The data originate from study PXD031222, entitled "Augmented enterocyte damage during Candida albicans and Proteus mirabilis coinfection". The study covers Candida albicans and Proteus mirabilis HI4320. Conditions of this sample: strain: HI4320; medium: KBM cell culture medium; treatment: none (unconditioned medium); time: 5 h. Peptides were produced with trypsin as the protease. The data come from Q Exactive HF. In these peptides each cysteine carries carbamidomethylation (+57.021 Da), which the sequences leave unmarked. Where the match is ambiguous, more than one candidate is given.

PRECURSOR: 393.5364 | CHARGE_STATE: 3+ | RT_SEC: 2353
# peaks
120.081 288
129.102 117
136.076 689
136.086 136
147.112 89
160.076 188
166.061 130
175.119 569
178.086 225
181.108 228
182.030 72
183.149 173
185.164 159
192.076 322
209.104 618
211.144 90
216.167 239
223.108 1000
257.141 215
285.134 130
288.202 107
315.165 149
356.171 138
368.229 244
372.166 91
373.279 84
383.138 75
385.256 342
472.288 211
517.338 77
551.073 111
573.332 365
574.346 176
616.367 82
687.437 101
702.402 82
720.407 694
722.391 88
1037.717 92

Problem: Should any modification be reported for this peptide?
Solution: No reportable modification.

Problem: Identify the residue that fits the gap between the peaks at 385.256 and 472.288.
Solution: With a residue mass of 87.032, serine (S) matches the gap of 87.032.

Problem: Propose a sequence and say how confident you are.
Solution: SYAHFTSPIR
Estimated probability: 0.99

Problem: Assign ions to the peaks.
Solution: 223.108 is a2, 720.407 is y6, 136.076 is imm. Y, 209.104 is AH internal, 175.119 is y1, 573.332 is y5, 385.256 is y3, 120.081 is imm. F, 368.229 is y3-NH3, 181.108 is AH-CO internal, 257.141 is HF-CO internal, 472.288 is y4, 183.149 is PI-CO internal, 356.171 is AHF internal, 285.134 is HF internal, 288.202 is y2, 372.166 is YAH internal, 211.144 is PI internal, 702.402 is y6-H2O

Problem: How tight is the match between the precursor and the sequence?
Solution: Theory gives m/z 393.5366; the error is then -0.5 ppm.

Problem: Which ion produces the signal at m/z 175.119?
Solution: What appears at m/z 175.119 is y1, namely the last residue (R), charge 1+.

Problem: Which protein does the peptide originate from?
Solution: Ribonuclease R (rnr, B4F273, Proteus mirabilis), residues 562 to 571.